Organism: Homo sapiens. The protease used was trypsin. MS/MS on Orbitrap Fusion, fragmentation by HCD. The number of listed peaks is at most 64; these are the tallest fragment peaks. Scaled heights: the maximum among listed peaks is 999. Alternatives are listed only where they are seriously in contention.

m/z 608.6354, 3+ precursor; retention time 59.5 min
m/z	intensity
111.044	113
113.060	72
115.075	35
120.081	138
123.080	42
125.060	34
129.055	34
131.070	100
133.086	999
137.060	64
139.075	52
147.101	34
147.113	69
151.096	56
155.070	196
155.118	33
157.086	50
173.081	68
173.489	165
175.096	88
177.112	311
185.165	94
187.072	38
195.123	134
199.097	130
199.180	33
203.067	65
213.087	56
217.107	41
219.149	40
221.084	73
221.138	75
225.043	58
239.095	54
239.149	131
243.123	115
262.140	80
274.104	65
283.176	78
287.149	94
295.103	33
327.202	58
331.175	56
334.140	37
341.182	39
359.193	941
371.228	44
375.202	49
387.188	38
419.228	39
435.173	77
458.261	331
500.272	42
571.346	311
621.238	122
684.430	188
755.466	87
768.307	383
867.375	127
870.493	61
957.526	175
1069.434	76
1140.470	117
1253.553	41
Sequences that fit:
- C[Cysteinyl]LVGEFVSDALLVPDK - 0.85
- none of these - 0.15
Mods: cysteinylation on C1; Formula: C80H130N18O26S2; Calculated mass: 1822.8845 Da; Bonds covered: 12 of 15; From protein: Amyloid-beta precursor protein (APP, P05067); Position in protein: 117-132; Precursor neutral mass: 1822.884 Da
Assigned peaks:
  359.193 y3
  768.307 b6
  458.261 y4
  571.346 y5
  684.430 y6
  957.526 y9
  120.081 imm(F)
  867.375 b7
  621.238 b5
  1140.470 b10
  755.466 y7
  262.140 y2
  435.173 b3
  1069.434 b9
  147.113 y1
  274.104 internal-SDA
  203.067 internal-SD
  870.493 y8
  213.087 internal-PD
  1253.553 b11
  341.182 y3-H2O
  187.072 internal-GE
  387.188 internal-SDAL
  334.140 internal-GEF